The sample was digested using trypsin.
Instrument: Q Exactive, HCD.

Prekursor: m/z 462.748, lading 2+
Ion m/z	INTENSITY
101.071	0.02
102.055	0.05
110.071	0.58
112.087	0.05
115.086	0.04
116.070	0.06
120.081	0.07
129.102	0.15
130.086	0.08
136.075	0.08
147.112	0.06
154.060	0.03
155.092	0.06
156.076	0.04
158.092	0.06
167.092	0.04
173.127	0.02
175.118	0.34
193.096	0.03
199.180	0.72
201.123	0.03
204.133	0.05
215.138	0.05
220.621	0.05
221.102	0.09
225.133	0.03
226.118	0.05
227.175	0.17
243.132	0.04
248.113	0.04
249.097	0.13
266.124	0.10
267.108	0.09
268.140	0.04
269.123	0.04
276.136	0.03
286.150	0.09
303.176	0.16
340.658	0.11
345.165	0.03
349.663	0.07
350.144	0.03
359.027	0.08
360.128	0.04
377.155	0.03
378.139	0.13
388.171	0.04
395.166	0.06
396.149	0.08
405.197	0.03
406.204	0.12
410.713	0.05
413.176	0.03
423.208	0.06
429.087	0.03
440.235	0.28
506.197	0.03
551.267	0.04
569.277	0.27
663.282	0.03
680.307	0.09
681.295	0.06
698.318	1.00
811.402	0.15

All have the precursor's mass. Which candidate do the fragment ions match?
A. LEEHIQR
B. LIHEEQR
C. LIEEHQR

Answer C: LIEEHQR. b and y ions matched to peaks: 5 for A, 7 for B and 9 for C.

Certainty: 99%
Assignments: 101.071 -> imm. Q; 102.055 -> imm. E; 110.071 -> imm. H; 112.087 -> imm. R-NH3; 158.092 -> y1-NH3; 175.118 -> y1; 199.180 -> a2; 215.138 -> internal IE-CO; 227.175 -> b2; 243.132 -> internal IE; 249.097 -> internal EH-H2O; 266.124 -> internal HQ; 267.108 -> internal EH; 276.136 -> y4-H2O^2; 286.150 -> y2-NH3; 303.176 -> y2; 340.658 -> y5-H2O^2; 349.663 -> y5^2; 377.155 -> internal EHQ-H2O; 378.139 -> internal EEH-H2O; 395.166 -> internal EHQ; 396.149 -> internal EEH; 406.204 -> y6^2; 423.208 -> y3-NH3; 440.235 -> y3; 551.267 -> y4-H2O; 569.277 -> y4; 680.307 -> y5-H2O; 681.295 -> y5-NH3; 698.318 -> y5; 811.402 -> y6